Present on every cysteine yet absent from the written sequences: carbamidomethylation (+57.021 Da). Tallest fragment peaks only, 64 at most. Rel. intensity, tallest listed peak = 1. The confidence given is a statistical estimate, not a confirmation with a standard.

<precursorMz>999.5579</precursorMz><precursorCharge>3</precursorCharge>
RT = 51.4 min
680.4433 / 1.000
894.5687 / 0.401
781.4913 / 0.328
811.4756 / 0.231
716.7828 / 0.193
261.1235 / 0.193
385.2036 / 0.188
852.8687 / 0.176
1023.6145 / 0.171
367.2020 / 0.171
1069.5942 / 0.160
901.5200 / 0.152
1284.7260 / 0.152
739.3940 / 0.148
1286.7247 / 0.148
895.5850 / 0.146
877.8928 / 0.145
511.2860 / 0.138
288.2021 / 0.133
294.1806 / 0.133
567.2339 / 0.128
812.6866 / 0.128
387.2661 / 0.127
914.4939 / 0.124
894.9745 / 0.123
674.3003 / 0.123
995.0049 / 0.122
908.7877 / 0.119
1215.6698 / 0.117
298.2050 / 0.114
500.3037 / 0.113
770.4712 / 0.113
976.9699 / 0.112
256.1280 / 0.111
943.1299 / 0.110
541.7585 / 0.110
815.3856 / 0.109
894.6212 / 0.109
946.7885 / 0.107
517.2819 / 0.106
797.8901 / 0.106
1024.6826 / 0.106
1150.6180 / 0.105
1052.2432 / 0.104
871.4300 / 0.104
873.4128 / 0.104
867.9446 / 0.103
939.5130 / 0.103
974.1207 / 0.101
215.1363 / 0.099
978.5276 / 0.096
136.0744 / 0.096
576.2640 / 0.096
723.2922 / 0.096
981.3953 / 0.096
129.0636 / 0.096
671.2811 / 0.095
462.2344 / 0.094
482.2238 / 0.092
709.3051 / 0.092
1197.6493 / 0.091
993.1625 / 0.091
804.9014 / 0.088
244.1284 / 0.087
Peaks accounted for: {"y2 +LR": 288.2021, "y3 +V": 387.2661, "y6 +PPV": 680.4433, "y7 +T": 781.4913, "y8 +I": 894.5687, "y9 +E": 1023.6145, "y12 +GGF": 1284.7260, "b2 +(+43.01)-VT": 244.1284, "b7": 770.4712, "b8 +M": 901.5200, "b11 +SVQ": 1215.6698, "b5-H2O": 511.2860, "b10-H2O": 1069.5942, "b11-H2O": 1197.6493, "b19-H2O++": 978.5276, "b22-NH3++": 1150.6180, "int(PPV)": 294.1806, "int(PTVS)": 385.2036}
Best candidate: (+43.01)-VTLATLKMSVQPTVSLGGFEITPPVVLR
How sure: very low, 30%
Measured neutral mass: 2995.652 Da

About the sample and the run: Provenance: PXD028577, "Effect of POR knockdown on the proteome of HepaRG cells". Source species: Homo sapiens. Proteomic effects of CRISPR/Cas9-mediated POR knockdown in the human hepatic cell line HepaRG were studied. Two independent POR knockdown lines were compared with a vector control line using label-free LC-MS/MS, with three biological replicates each. The sample: strain: HepaRG; material: differentiated HepaRG cells. Digested with trypsin. MS used: 6550 iFunnel Q-TOF LC/MS.